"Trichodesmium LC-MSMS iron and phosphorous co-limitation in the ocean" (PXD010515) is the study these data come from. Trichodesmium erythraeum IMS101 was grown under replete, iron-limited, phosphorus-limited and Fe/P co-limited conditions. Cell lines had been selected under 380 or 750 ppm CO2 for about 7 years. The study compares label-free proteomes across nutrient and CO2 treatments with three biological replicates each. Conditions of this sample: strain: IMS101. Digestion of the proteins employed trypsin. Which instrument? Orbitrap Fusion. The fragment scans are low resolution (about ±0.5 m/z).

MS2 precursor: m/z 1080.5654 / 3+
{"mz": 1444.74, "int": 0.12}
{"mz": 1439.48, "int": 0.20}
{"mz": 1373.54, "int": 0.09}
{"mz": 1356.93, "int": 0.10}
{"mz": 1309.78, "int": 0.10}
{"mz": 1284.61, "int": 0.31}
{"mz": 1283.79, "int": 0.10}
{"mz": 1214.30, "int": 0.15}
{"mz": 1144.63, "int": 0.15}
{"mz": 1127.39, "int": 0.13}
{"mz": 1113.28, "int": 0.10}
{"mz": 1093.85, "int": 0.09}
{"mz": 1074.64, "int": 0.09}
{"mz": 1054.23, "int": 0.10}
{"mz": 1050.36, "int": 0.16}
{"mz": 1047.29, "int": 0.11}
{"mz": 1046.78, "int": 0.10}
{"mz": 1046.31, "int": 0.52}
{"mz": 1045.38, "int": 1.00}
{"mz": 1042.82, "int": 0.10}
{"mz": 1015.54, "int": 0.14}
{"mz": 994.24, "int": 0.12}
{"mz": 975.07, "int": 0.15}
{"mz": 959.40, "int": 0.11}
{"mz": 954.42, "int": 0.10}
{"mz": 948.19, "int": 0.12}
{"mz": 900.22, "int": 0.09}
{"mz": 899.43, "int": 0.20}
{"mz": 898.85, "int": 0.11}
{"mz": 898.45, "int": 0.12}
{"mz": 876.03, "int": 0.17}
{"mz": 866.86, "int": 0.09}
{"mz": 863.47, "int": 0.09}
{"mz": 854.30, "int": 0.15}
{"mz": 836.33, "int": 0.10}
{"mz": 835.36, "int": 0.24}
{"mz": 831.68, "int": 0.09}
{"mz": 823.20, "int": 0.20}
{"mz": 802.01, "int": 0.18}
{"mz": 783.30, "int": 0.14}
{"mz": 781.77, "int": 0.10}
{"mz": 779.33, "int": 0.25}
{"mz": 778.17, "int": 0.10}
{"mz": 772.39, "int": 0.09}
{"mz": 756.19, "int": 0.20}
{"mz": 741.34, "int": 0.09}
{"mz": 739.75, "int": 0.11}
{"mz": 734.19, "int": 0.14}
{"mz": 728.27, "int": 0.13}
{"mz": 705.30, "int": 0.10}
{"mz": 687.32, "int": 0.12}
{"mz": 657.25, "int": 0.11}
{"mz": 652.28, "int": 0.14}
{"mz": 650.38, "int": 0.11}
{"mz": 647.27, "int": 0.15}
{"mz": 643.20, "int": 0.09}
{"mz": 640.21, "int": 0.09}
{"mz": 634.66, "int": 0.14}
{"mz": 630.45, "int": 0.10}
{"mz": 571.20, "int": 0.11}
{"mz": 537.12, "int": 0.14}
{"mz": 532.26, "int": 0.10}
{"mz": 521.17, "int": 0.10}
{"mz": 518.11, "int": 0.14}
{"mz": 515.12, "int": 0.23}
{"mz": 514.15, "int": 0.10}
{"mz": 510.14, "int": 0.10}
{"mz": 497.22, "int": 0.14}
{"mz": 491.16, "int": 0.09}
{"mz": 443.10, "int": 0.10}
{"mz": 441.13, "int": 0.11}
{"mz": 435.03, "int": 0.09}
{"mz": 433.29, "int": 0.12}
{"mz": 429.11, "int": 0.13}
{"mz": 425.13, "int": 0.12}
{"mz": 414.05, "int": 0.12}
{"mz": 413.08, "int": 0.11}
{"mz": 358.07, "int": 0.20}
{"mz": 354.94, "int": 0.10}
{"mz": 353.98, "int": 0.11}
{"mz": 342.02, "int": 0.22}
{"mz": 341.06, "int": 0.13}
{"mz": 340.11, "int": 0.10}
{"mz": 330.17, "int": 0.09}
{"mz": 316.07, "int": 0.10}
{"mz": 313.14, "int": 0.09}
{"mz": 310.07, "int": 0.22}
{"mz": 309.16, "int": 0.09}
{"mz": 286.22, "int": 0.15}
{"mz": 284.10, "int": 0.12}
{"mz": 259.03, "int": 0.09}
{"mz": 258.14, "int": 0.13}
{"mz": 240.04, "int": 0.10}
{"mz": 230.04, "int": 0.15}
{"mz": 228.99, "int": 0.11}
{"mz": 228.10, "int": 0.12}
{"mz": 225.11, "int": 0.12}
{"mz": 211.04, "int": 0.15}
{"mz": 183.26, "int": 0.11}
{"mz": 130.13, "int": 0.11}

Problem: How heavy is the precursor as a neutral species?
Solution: A neutral mass of 3238.674 Da follows from (m/z − 1.00728) × 3.

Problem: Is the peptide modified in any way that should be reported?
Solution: Affirmative: carbamidomethylation on C11.

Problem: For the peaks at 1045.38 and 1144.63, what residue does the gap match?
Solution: A residue mass of 99.07, that of valine (V), matches the observed gap of 99.25.

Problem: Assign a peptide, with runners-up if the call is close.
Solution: VWQTQIPIVLC[+57.0215]SLDITNNVPLTSEFSHK
Match confidence: secure, 99%

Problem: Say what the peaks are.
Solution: a2 or b4^2 = 258.14 | y2 = 284.10 | b2 = 286.22 | b3 = 414.05 | b4-18 = 497.22 | b4 = 515.12 | y4 = 518.11 | b5 = 643.20 | y5 = 647.27 | y6 = 734.19 | y7 = 835.36 | y7 isotope = 836.33 | y9 = 1045.38 | y9 isotope = 1046.31 | p-18^3 = 1074.64 | y10 = 1144.63

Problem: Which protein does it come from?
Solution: Inosine/uridine-preferring nucleoside hydrolase (Tery_3465, Q10YW8), residues 189 to 216.